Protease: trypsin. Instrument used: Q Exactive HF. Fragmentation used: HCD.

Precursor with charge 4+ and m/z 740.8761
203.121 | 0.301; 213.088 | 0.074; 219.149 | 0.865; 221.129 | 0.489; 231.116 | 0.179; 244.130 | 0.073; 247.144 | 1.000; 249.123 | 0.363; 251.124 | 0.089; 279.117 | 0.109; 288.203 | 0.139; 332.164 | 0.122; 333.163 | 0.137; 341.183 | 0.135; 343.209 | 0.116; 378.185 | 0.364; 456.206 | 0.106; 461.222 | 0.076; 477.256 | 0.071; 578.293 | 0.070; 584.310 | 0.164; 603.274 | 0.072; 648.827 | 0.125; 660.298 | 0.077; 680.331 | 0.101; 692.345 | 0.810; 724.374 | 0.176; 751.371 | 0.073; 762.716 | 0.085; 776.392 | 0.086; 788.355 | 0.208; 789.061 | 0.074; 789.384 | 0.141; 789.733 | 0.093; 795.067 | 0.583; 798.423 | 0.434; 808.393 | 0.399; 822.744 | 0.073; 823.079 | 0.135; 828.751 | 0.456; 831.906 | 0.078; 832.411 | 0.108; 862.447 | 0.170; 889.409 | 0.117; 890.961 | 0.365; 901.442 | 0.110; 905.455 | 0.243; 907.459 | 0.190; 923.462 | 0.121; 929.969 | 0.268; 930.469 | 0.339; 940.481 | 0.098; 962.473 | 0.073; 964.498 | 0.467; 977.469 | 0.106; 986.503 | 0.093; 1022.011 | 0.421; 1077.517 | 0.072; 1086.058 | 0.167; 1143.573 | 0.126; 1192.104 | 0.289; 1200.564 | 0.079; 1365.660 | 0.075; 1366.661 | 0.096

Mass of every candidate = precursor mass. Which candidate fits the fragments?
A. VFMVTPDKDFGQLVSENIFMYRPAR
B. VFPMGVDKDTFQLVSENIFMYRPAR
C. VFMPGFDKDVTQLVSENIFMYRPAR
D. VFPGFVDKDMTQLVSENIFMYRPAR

The answer is A.

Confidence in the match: secure
Peak identities:
m/z 203.121: int(MV-CO)
m/z 213.088: int(PD)
m/z 219.149: a2
m/z 231.116: int(MV)
m/z 244.130: int(DK)
m/z 247.144: b2
m/z 279.117: int(FM)
m/z 332.164: int(MVT)
m/z 341.183: int(PDK)
m/z 343.209: y3
m/z 378.185: b3
m/z 456.206: int(PDKD)
m/z 477.256: b4
m/z 584.310: y9++
m/z 603.274: int(PDKDF)
m/z 648.827: y10++
m/z 660.298: int(PDKDFG)
m/z 692.345: y11++
m/z 724.374: y18+++
m/z 762.716: y19+++
m/z 776.392: y6-NH3
m/z 795.067: y20+++
m/z 798.423: y13++
m/z 828.751: y21+++
m/z 862.447: y14++
m/z 890.961: y15++
m/z 901.442: b8-NH3
m/z 905.455: y23+++
m/z 923.462: y7-NH3
m/z 940.481: y7
m/z 964.498: y16++
m/z 1022.011: y17++
m/z 1086.058: y18++
m/z 1143.573: y19++
m/z 1192.104: y20++
m/z 1365.660: b12
m/z 1366.661: y11-NH3